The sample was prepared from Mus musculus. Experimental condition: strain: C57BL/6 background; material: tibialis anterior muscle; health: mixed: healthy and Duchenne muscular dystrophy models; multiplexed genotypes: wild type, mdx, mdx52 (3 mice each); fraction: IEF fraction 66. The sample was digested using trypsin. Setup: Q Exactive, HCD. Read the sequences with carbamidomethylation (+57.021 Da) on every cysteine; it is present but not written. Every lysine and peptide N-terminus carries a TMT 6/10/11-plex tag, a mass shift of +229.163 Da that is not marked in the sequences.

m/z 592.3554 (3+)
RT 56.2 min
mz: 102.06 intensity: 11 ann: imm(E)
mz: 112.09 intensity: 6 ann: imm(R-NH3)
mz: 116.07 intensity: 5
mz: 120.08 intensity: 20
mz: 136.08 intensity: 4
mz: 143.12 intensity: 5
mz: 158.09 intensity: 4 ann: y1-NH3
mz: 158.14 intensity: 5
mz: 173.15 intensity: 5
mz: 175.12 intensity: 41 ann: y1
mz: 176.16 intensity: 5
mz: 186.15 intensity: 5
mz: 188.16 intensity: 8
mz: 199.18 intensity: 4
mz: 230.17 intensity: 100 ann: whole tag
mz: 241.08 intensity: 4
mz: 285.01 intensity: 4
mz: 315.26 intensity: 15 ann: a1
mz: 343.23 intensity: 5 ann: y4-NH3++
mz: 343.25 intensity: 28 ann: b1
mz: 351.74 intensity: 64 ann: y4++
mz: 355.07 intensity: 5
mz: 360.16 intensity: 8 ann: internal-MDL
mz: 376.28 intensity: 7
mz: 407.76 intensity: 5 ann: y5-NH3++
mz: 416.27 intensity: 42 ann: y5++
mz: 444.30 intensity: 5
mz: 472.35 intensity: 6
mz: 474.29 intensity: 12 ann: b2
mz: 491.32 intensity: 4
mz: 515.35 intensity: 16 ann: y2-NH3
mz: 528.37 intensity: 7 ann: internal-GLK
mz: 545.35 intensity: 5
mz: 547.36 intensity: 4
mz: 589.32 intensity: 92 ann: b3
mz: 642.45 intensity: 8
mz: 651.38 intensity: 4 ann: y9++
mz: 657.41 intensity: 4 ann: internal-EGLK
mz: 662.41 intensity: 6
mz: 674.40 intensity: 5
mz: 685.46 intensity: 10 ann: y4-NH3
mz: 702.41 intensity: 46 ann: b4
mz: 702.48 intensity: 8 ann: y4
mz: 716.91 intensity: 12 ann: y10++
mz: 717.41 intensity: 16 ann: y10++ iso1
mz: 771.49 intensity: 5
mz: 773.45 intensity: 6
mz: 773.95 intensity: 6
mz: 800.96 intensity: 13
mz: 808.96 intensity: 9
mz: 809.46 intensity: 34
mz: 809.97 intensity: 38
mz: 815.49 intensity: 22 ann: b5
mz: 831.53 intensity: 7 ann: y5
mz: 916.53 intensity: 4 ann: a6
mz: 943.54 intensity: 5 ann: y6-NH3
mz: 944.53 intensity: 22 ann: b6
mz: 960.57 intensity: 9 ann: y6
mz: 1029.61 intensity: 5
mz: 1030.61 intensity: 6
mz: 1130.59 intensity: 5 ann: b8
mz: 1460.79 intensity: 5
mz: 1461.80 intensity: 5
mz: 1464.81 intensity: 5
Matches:
  LMDLLEEGLKR, 99%
Molecular formula: C73[13C]8H141N17[15N]2O22S
Calculated monoisotopic mass: 1774.0428 Da
Precursor mass error: +0.9 ppm
Matched intensity: 70%
Bond coverage: 9 of 10
From protein: Arginine--tRNA ligase, cytoplasmic (Rars1, Q9D0I9)
Protein positions: 462-472
Species: Mus musculus
Measured neutral mass: 1774.044 Da
Residues the ladder does not order: L9-K10